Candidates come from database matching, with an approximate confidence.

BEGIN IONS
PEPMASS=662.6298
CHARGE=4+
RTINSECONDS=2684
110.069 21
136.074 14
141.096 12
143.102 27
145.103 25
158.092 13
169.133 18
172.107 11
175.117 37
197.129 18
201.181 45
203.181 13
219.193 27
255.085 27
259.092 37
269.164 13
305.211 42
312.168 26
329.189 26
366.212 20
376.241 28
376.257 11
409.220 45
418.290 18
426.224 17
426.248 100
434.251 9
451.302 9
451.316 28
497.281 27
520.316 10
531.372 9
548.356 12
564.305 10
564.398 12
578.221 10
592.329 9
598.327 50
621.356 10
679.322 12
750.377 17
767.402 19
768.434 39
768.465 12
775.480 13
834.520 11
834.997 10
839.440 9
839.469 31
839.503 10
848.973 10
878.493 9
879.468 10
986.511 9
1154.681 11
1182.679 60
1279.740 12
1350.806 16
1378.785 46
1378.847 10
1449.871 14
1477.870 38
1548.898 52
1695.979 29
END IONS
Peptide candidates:
#1 (itraq8)-ASGTEK(itraq8)PVVAFIAGLTAPPGR, near certain, 99%
PTMs: an iTRAQ 8-plex tag on the N-terminus and an iTRAQ 8-plex tag on K6
Calculated monoisotopic mass: 2646.5318 Da
Explained intensity: 56%
Bond coverage: 16 of 20
Observed mass: 2646.490 Da
Order not fixed by the main ion series: S2-T4, G14-L15, P19-G20
Annotation:
| m/z | ion |
|---|---|
| 175.117 | y1 +R |
| 329.189 | y3 +PG |
| 426.248 | y4 +P |
| 497.281 | y5 +A |
| 598.327 | y6 +T |
| 768.434 | y8 +GL |
| 839.469 | y9 +A |
| 376.257 | b1 +(itraq8)-A |
| 621.356 | b4 +SGT |
| 750.377 | b5 +E |
| 1182.679 | b6 +K(itraq8) |
| 1279.740 | b7 +P |
| 1378.785 | b8 +V |
| 1477.870 | b9 +V |
| 1548.898 | b10 +A |
| 1695.979 | b11 +F |
| 158.092 | y1-NH3 |
| 312.168 | y3-NH3 |
| 409.220 | y4-NH3 |
| 1350.806 | y14-H2O |
| 839.503 | b11-H2O++ |
| 1449.871 | a9 |
| 169.133 | PV-CO internal |
| 197.129 | PV internal |
| 305.211 | cleaved tag |

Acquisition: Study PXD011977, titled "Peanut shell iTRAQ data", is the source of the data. Material from Arachis hypogaea was analysed. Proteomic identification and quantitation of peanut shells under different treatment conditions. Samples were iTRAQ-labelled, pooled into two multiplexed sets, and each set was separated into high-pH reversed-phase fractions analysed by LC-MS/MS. Sample details: run type: fraction series; material: shell; extract: high-pH reversed-phase peptide fraction; itraq channels: mixed treatment conditions. Digestion enzyme: trypsin. Instrument of acquisition: TripleTOF 5600.